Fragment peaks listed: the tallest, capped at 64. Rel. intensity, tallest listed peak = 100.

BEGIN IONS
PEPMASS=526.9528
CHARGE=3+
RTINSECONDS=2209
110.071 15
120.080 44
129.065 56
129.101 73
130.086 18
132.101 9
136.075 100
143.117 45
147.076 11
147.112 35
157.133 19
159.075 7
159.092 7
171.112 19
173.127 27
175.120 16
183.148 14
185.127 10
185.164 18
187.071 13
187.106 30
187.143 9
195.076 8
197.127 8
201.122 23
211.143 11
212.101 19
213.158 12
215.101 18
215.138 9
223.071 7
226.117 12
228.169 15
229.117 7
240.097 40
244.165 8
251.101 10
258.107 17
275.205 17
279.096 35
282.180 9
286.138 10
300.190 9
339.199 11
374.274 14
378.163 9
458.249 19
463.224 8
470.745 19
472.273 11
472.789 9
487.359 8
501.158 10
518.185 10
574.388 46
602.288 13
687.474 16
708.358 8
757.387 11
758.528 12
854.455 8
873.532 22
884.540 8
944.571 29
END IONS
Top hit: EQYDVADAISIVKK
Match confidence: very high, 99%
Modified residues: none
Elemental formula: C70H115N17O24
Matched intensity: 42%
Cleavages seen: 9 of 13
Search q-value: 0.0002
Neutral mass: 1577.837 Da
Residues whose order the peaks leave open: E1-Q2, Y3-V5, D7-A8
Fragment annotation:
- 147.112: y1 +K
- 275.205: y2 +K
- 374.274: y3 +V
- 487.359: y4 +I
- 574.388: y5 +S
- 687.474: y6 +I
- 873.532: y8 +DA
- 944.571: y9 +A
- 472.789: y9^2+
- 258.107: b2 +EQ
- 129.101: y1-H2O
- 130.086: y1-NH3
- 240.097: b2-H2O
- 518.185: b4-H2O
- 708.358: b13-NH3^2+
- 282.180: internal SIV-H2O
- 286.138: internal DVA
- 300.190: internal SIV
- 378.163: internal YDV
- 136.075: imm(Y)

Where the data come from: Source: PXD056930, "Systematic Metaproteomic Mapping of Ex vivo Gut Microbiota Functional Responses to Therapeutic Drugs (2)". Conditions of this sample: organism: human gut metagenome; material: feces (ex vivo cultured gut microbiota). The protease used was trypsin. Acquisition: HCD on Orbitrap Exploris 480.